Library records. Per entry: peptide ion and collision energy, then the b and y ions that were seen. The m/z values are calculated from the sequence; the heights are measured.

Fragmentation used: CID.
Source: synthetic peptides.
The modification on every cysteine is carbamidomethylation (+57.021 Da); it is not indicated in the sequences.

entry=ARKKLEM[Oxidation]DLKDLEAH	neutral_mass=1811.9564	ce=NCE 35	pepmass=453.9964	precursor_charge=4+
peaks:
156.077/11 [y1]
227.114/9 [y2]
228.146/2 [b2]
242.671/8 [b4^2]
242.826/2 [b6^3]
292.637/2 [y5^2]
299.213/4 [b5^2]
356.240/12 [b3]
363.735/3 [b6^2]
406.189/2 [y10^3]
410.573/5 [b10^3]
413.227/89 [y7^2]
437.252/4 [b7^2]
469.241/7 [y4]
470.740/3 [y8^2]
484.335/2 [b4]
486.610/5 [b12^3]
494.766/100 [b8^2]
529.624/9 [b13^3]
544.258/8 [y9^2]
551.308/14 [b9^2]
553.303/13 [b14^3]
584.267/36 [y5]
608.779/3 [y10^2]
615.355/11 [b10^2]
665.321/2 [y11^2]
672.869/3 [b11^2]
712.362/3 [y6]
729.369/2 [y12^2]
793.932/2 [b13^2]
//

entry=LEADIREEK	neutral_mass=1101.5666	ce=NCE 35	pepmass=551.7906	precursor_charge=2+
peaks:
243.134/40 [b2]
276.155/26 [y2]
314.171/6 [b3]
337.695/29 [y5^2]
395.209/3 [y6^2]
405.198/3 [y3]
429.198/22 [b4]
430.727/100 [y7^2]
478.738/2 [b8^2]
495.249/30 [y8^2]
542.282/12 [b5]
561.299/14 [y4]
674.383/74 [y5]
698.383/7 [b6]
789.410/27 [y6]
827.426/80 [b7]
860.447/97 [y7]
956.468/31 [b8]
989.490/11 [y8]
//

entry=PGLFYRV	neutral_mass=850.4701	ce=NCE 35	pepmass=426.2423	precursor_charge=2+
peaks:
155.081/44 [b2]
268.166/37 [b3]
274.187/6 [y2]
349.205/4 [y5^2]
367.703/37 [b6^2]
377.716/14 [y6^2]
415.234/13 [b4]
437.251/43 [y3]
578.297/3 [b5]
584.319/100 [y4]
697.403/52 [y5]
734.398/1 [b6]
754.425/63 [y6]
//

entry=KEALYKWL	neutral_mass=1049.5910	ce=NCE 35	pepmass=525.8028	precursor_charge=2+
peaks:
221.637/6 [b4^2]
258.145/11 [b2]
318.181/45 [y2]
329.182/4 [b3]
397.234/3 [y6^2]
442.266/30 [b4]
446.276/68 [y3]
460.255/93 [b7^2]
461.755/2 [y7^2]
605.329/34 [b5]
609.340/24 [y4]
722.424/9 [y5]
733.424/100 [b6]
793.461/40 [y6]
919.504/7 [b7]
922.503/51 [y7]
//

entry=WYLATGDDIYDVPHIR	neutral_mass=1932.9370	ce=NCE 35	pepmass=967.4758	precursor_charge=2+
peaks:
288.203/1 [y2]
350.150/6 [b2]
425.262/3 [y3]
463.234/7 [b3]
506.782/4 [y8^2]
522.315/100 [y4]
534.271/4 [b4]
621.383/38 [y5]
635.319/1 [b5]
650.320/2 [y11^2]
692.340/2 [b6]
700.844/2 [y12^2]
736.410/19 [y6]
792.904/18 [y14^2]
807.367/4 [b7]
874.436/4 [y15^2]
880.420/2 [b15^2]
899.473/23 [y7]
922.394/9 [b8]
1012.557/13 [y8]
1035.478/6 [b9]
1127.584/12 [y9]
1198.542/4 [b10]
1242.611/7 [y10]
1299.633/26 [y11]
1313.568/18 [b11]
1400.680/22 [y12]
1412.637/26 [b12]
1471.718/12 [y13]
1509.690/1 [b13]
1584.802/6 [y14]
1646.749/2 [b14]
1759.833/5 [b15]
//

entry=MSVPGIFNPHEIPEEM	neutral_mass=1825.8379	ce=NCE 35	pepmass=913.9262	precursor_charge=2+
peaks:
505.196/21 [y4]
585.307/1 [b6]
618.280/3 [y5]
732.375/1 [b7]
755.356/100 [y13^2]
804.890/9 [y14^2]
839.401/5 [b15^2]
846.418/3 [b8]
848.406/1 [y15^2]
884.382/3 [y7]
981.435/8 [y8]
1095.478/6 [y9]
1209.572/1 [b11]
1242.546/12 [y10]
1322.656/20 [b12]
1412.651/1 [y12]
1509.704/8 [y13]
//

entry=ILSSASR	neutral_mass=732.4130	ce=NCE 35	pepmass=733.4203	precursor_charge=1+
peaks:
227.175/29 [b2]
262.151/14 [y2]
314.207/44 [b3]
333.188/60 [y3]
401.239/9 [b4]
420.220/39 [y4]
472.277/100 [b5]
507.252/64 [y5]
559.309/29 [b6]
620.336/26 [y6]
//

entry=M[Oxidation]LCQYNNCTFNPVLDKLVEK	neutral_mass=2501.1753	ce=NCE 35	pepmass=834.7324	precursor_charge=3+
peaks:
261.127/2 [b2]
375.224/2 [y3]
421.157/7 [b3]
422.761/2 [y7^2]
488.308/2 [y4]
520.821/10 [y9^2]
549.216/3 [b4]
577.843/4 [y10^2]
616.403/6 [y5]
651.377/4 [y11^2]
701.901/5 [y12^2]
712.279/6 [b5]
731.430/5 [y6]
781.916/6 [y13^2]
826.322/2 [b6]
838.937/1 [y14^2]
844.514/4 [y7]
895.959/34 [y15^2]
940.365/2 [b7]
943.582/2 [y8]
977.491/43 [y16^2]
1040.635/12 [y9]
1041.520/39 [y17^2]
1064.487/1 [b17^2]
1100.396/1 [b8]
1114.021/5 [b18^2]
1121.535/100 [y18^2]
1154.678/5 [y10]
1178.077/4 [y19^2]
1178.542/6 [b19^2]
1201.443/1 [b9]
1301.746/2 [y11]
1462.555/2 [b11]
//

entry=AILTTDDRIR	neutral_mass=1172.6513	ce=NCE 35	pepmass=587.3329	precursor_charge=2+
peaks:
175.119/10 [y1]
185.128/15 [b2]
288.203/23 [y2]
298.213/12 [b3]
337.683/3 [y5^2]
388.206/5 [y6^2]
399.260/11 [b4]
438.730/20 [y7^2]
443.735/2 [b8^2]
444.304/100 [y3]
495.272/57 [y8^2]
500.308/9 [b5]
551.814/14 [y9^2]
559.331/55 [y4]
615.335/9 [b6]
674.358/7 [y5]
730.362/24 [b7]
775.406/7 [y6]
876.453/12 [y7]
886.463/15 [b8]
989.537/5 [y8]
999.547/33 [b9]
//

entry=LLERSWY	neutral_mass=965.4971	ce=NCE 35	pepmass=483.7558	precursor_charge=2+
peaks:
182.081/46 [y1]
227.175/27 [b2]
300.179/2 [b5^2]
356.218/11 [b3]
368.160/7 [y2]
370.672/4 [y5^2]
393.219/21 [b6^2]
427.214/7 [y6^2]
455.193/25 [y3]
512.319/5 [b4]
599.351/7 [b5]
611.294/10 [y4]
740.336/100 [y5]
785.430/75 [b6]
853.420/9 [y6]
//

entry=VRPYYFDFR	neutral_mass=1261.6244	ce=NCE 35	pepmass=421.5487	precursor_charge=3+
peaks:
175.119/2 [y1]
219.111/3 [y3^2]
256.177/5 [b2]
258.650/1 [b4^2]
292.645/90 [y4^2]
322.187/33 [y2]
340.182/81 [b5^2]
374.177/15 [y5^2]
413.716/95 [b6^2]
437.214/100 [y3]
471.229/20 [b7^2]
504.235/13 [y7^2]
516.293/40 [b4]
544.764/5 [b8^2]
582.285/3 [y8^2]
584.283/97 [y4]
679.356/69 [b5]
747.346/3 [y5]
826.425/1 [b6]
//

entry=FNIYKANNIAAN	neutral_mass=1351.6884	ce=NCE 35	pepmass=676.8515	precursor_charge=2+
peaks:
204.098/6 [y2]
262.119/35 [b2]
275.135/16 [y3]
375.203/24 [b3]
388.219/8 [y4]
483.246/1 [b8^2]
502.262/9 [y5]
538.266/33 [b4]
539.788/21 [b9^2]
546.296/10 [y10^2]
575.306/34 [b10^2]
603.317/6 [y11^2]
610.825/100 [b11^2]
616.305/9 [y6]
666.361/11 [b5]
687.342/9 [y7]
737.398/19 [b6]
815.437/26 [y8]
851.441/20 [b7]
965.484/21 [b8]
978.500/52 [y9]
1078.568/79 [b9]
1091.584/25 [y10]
1149.605/50 [b10]
1220.642/12 [b11]
//

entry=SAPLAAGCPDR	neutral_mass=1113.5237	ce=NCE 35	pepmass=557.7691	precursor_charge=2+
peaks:
369.213/2 [b4]
387.199/7 [y3]
440.250/6 [b5]
478.735/100 [y9^2]
511.287/10 [b6]
547.229/5 [y4]
568.309/2 [b7]
604.251/21 [y5]
675.288/13 [y6]
728.340/5 [b8]
746.325/7 [y7]
859.409/1 [y8]
956.462/3 [y9]
//

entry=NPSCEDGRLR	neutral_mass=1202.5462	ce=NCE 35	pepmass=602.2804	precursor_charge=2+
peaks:
175.119/5 [y1]
212.103/7 [b2]
288.203/8 [y2]
299.135/2 [b3]
308.680/3 [y5^2]
373.201/1 [y6^2]
444.304/3 [y3]
453.217/8 [y7^2]
458.683/1 [b8^2]
459.166/5 [b4]
496.733/100 [y8^2]
501.326/81 [y4]
515.225/9 [b9^2]
545.259/40 [y9^2]
588.208/7 [b5]
616.353/6 [y5]
703.235/39 [b6]
745.395/2 [y6]
905.426/3 [y7]
916.358/8 [b8]
992.458/1 [y8]
1029.442/17 [b9]
//